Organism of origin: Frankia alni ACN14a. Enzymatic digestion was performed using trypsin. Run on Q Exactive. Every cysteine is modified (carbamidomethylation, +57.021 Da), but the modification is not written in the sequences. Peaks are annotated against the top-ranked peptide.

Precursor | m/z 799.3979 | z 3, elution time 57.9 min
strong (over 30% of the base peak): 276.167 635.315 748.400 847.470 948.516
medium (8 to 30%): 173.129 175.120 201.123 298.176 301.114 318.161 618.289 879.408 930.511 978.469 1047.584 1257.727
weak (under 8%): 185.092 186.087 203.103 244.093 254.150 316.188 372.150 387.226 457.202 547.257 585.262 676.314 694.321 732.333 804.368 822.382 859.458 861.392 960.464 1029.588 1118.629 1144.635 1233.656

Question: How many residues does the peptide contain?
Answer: Peptide length = 24 residues.

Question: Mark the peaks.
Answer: 173.129 [internal VT-CO] | 175.120 [y1] | 185.092 [b2-H2O] | 186.087 [internal GAG] | 201.123 [internal VT] | 203.103 [b2] | 244.093 [internal GAD] | 276.167 [y2] | 298.176 [b3-H2O] | 301.114 [internal GGAD] | 316.188 [b3] | 318.161 [y5^2] | 387.226 [b4] | 547.257 [b5] | 618.289 [y5-NH3] | 635.315 [y5] | 676.314 [b6-H2O] | 694.321 [b6] | 748.400 [y6] | 804.368 [b8-H2O] | 822.382 [b8] | 847.470 [y7] | 861.392 [b9-H2O] | 879.408 [b9] | 930.511 [y8-H2O] | 948.516 [y8] | 960.464 [b10-H2O] | 978.469 [b10] | 1029.588 [y9-H2O] | 1047.584 [y9] | 1118.629 [y10] | 1233.656 [y11]

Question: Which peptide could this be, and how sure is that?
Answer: TTLACFGAGVGGADAVTVLPFDTR (prob. 0.90)

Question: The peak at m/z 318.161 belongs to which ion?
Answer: m/z: 318.161 | Ion: y5^2 | Description: the last 5 residues (PFDTR), charge 2+

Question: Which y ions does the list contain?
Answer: y1, y2, y5, y6, y7, y8, y9, y10 and y11.

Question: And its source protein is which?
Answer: methylmalonyl-CoA mutase (mutA, Q0RFZ7), residues 335 to 358.

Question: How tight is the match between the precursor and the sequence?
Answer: The error is -5.1 ppm, given a calculated m/z of 799.4020.